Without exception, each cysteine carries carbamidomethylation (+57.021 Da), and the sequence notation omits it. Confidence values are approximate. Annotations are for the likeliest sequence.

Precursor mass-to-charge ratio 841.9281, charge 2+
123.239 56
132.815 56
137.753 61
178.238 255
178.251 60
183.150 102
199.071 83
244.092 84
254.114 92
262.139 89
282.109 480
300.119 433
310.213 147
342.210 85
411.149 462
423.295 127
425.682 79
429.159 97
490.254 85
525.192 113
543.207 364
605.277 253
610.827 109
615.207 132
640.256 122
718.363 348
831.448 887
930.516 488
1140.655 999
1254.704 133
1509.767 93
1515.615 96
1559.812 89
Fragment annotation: 199.07 b2 | 244.09 int(EN) | 262.14 y2 | 282.11 b3-H2O | 300.12 b3 | 310.21 int(PLV) | 411.15 b4-H2O | 423.30 int(PLVL) | 429.16 b4 | 490.25 y4 | 525.19 b5-H2O | 543.21 b5 | 605.28 y5 | 640.26 b6 | 718.36 y6 | 831.45 y7 | 930.52 y8 | 1140.66 y10 | 1254.70 y11
Peptide call: TN[Ammonia-loss]TENPLVLIDEVDK
Assignment confidence: medium, 70%
Alternative assignments: anything else, very low, 30%
Observed mass: 1681.842 Da

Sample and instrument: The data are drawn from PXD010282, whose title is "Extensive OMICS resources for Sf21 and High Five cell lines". The study covers Spodoptera frugiperda and Trichoplusia ni. Sample conditions: strain: High Five; material: cells; extract: tryptic peptides, high pH reversed-phase prefractionated; method: MaxQuant Andromeda peak list, HCD FTMS. Proteolytic enzyme: trypsin. Fragment peaks have been charge-reduced to 1+ wherever their charge could be determined.